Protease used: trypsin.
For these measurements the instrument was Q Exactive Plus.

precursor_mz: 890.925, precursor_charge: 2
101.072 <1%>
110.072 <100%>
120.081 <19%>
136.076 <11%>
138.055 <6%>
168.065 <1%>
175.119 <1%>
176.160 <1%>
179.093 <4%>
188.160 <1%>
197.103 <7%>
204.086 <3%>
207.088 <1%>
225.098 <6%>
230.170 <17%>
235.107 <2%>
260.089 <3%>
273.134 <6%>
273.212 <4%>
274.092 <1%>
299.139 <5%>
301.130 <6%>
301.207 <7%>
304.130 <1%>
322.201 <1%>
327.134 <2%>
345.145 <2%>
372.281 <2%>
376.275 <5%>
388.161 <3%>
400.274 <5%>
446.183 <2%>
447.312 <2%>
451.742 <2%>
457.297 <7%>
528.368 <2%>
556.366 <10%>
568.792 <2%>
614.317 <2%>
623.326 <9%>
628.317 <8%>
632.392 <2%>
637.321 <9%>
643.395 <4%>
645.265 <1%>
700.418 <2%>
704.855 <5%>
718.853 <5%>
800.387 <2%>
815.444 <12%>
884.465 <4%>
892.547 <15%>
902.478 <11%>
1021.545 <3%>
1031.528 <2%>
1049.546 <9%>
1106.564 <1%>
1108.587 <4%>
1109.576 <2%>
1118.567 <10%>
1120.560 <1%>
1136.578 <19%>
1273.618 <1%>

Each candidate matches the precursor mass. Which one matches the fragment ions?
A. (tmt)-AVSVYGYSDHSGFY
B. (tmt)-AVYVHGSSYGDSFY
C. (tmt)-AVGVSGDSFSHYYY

Which one? C, (tmt)-AVGVSGDSFSHYYY.

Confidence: 0.99
Matched peaks:
immonium H: 110.07
immonium F: 120.08
b(10): 1136.58
intact tag: 230.17
b(7): 815.44
immonium Y: 136.08
b(8): 902.48
b(4): 556.37
b(10)-18: 1118.57
b(11)^2: 637.32
b(9): 1049.55
b(11)-18^2: 628.32
b(1): 301.21
int. SH-28: 197.10
b(3): 457.30
int. HY: 301.13
int. HY-28: 273.13
int. SH: 225.10
b(12)^2: 718.85
b(2): 400.27
b(8)-18: 884.47
a(10): 1108.59
b(5): 643.40
a(1): 273.21
a(9): 1021.55
int. SGD: 260.09
int. SHY: 388.16
a(4): 528.37
b(9)-18: 1031.53
y(2)-18: 327.13
y(2): 345.15
b(13)^2: 800.39
a(2): 372.28
int. SF: 235.11
b(6): 700.42
y(4): 645.27
int. SH-18: 207.09